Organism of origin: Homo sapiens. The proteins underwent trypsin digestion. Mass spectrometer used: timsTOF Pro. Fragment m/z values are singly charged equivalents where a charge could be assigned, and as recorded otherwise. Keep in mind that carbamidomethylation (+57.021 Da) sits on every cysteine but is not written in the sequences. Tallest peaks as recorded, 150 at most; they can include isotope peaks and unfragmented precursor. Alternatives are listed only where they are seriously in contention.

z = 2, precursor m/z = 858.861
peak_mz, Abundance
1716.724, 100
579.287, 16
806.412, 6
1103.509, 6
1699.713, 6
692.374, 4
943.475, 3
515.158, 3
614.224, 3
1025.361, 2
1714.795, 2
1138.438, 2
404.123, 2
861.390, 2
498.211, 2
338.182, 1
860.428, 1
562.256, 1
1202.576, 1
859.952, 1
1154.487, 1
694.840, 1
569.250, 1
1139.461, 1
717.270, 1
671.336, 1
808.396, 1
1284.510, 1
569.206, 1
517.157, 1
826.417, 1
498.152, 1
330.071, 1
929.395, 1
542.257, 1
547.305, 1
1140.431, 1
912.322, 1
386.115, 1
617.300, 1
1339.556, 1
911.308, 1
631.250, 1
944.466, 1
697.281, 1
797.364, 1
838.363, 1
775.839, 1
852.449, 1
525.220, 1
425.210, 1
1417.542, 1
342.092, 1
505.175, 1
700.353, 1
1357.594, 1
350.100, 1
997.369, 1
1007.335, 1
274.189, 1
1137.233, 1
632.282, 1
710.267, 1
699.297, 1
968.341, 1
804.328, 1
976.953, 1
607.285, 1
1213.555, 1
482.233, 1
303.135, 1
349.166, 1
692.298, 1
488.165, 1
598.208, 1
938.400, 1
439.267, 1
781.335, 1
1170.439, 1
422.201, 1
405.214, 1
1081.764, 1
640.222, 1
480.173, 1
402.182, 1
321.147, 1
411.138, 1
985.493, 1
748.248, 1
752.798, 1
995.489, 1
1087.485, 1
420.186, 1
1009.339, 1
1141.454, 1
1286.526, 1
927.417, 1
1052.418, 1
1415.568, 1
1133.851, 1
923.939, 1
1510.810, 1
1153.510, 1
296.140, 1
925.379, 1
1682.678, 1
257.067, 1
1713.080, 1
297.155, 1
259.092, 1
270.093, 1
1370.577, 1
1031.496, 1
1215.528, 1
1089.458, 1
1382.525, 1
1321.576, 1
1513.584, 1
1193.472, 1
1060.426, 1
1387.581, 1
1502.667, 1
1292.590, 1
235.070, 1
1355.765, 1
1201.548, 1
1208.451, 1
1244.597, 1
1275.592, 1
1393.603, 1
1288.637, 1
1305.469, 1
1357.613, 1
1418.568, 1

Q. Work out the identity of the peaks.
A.
- y2, 338.18
- y3, 425.21
- y4, 482.23
- y5, 579.29
- y6, 692.37
- y7, 806.41
- y8, 943.48
- y9, 1103.51
- y10, 1202.58
- b4, 404.12
- b5, 515.16
- b6, 614.22
- b8, 911.31
- b9, 1025.36
- b10, 1138.44
- y5-NH3, 562.26
- b4-H2O, 386.12
- b9-H2O, 1007.34
- a9, 997.37
- p, 1716.72
- int CHNL, 525.22

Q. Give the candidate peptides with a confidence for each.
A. {"CGEGQ[-17.0265]VCHNLPGSYR": 0.90}

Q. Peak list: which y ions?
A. y2, y3, y4, y5, y6, y7, y8, y9 and y10.

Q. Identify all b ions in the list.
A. b4, b5, b6, b8, b9 and b10.

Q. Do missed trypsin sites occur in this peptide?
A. None present.